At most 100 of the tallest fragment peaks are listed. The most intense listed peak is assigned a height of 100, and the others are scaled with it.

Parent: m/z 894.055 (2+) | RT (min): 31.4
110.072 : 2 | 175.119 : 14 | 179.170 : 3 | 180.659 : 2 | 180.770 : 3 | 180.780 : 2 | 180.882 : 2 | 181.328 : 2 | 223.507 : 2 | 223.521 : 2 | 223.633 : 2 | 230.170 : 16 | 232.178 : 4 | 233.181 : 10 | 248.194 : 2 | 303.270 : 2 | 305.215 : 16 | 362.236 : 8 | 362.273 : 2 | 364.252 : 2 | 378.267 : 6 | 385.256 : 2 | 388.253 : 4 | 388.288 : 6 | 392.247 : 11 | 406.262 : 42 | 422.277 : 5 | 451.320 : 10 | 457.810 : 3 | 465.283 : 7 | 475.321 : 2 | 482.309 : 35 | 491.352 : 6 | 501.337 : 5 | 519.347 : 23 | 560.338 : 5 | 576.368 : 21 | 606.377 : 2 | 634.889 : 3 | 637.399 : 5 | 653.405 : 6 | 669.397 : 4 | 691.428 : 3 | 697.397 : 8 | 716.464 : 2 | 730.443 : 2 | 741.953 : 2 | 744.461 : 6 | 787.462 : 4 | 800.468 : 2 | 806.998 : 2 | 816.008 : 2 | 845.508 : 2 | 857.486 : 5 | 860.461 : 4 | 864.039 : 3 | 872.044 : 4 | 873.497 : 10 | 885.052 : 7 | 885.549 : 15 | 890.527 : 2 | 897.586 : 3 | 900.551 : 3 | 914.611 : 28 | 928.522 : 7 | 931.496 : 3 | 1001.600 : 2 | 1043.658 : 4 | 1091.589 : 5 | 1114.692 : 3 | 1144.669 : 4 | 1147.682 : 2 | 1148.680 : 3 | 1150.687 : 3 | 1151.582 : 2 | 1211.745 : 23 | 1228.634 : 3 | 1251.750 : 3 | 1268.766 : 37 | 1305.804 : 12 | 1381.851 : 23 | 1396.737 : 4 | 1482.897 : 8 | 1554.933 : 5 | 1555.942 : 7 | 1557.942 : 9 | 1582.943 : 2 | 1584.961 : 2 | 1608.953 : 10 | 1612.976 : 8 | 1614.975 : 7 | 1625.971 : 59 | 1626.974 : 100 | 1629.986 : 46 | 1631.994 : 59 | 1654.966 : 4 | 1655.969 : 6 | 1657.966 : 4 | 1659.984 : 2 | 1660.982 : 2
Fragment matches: y1 +R at 175.119; y3 +PL at 385.256; y4 +P at 482.309; y5 +K[TMTpro] at 914.611; y5++ at 457.810; y6 +E at 1043.658; y7 +A at 1114.692; y8 +P at 1211.745; y8++ at 606.377; y9 +G at 1268.766; y9++ at 634.889; y10 +L at 1381.851; y10++ at 691.428; b1 +[TMTpro]-T at 406.262; b2 +L at 519.347; b3 +G at 576.368; b5 +PA at 744.461; b6 +E at 873.497; b7 +K[TMTpro] at 1305.804; b7++ at 653.405; b10++ +PPL at 806.998; y4-NH3 at 465.283; y5-NH3 at 897.586; y9-NH3 at 1251.750; b2-H2O at 501.337; a1 at 378.267; a2 at 491.352; a5 at 716.464; a6 at 845.508; prec-H2O++ at 885.052; prec-NH3++ at 885.549; int PAEK[TMTpro] at 730.443; whole tag at 305.215
Suggested sequence: [TMTpro]-TLGPAEK[TMTpro]PPLR (0.99)
Modified residues: a TMTpro tag on the N-terminus and a TMTpro tag on K7 | Molecular formula: C69[13C]14H141N17[15N]4O21 | Backbone bonds with an ion: 9 of 10 | Residues the ladder does not order: P9-L10
Likely also present: [TMTpro]-SPAHYAGYWK[TMTpro] (2+, m/z 894.49): y1 at 451.320; b3 at 560.338; y2 at 637.399; b4 at 697.397; y3 at 800.468; y4 at 857.486; b5 at 860.461; y5 at 928.522; b6 at 931.496; y6 at 1091.589; b8 at 1151.582; y9 at 1396.737

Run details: Origin (species): Homo sapiens. The sample: material: cells; health: childhood B cell precursor acute lymphoblastic leukemia; extract: soluble protein after heat treatment; fraction: 57. The peptides come from proteins digested with trypsin. The peptide ions were fragmented by HCD; the mass spectrometer was Q Exactive HF.